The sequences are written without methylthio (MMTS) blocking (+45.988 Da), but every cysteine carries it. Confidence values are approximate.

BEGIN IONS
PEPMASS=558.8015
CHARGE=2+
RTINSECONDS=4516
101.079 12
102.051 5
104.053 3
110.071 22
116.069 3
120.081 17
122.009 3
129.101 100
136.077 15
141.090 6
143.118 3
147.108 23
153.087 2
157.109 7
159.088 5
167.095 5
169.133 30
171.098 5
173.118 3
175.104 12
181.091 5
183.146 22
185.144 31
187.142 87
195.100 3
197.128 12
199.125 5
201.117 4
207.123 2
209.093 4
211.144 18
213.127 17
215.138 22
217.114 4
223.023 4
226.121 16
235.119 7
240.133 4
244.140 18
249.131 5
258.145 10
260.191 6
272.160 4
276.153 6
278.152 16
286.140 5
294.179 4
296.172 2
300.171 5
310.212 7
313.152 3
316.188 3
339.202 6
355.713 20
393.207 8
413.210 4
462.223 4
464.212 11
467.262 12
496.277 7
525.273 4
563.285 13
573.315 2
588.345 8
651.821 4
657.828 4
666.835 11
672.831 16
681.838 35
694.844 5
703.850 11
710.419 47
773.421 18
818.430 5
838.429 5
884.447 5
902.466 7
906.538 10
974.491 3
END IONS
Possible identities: {"TIEPIVADMK": "secure, 99%"}
Monoisotopic mass: 1115.5896 Da; Precursor error: -1.1 ppm; Intensity explained: 34%; Cleavages seen: 5 of 9; Protein: Adenylate kinase (adk, A8FL60); Residues: 174-183; Taxon: Campylobacter jejuni; Order not fixed by the main ion series: T1-I2, P4-I5, A7-D8, M9-K10
Peak labels: y2 +MK at 278.152, y4 +AD at 464.212, y5 +V at 563.285, y7 +PI at 773.421, y8 +E at 902.466, b2 +TI at 215.138, y1-H2O at 129.101, y8-H2O at 884.447, b2-H2O at 197.128, a2 at 187.142, a3 at 316.188, internal VAD at 286.140, internal PIV at 310.212, internal PIVAD at 496.277, imm. M at 104.053

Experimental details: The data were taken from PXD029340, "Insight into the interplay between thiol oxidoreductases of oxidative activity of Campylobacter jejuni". Sample organism: Campylobacter jejuni subsp. jejuni 81116. Digested with trypsin. MS used: Q Exactive.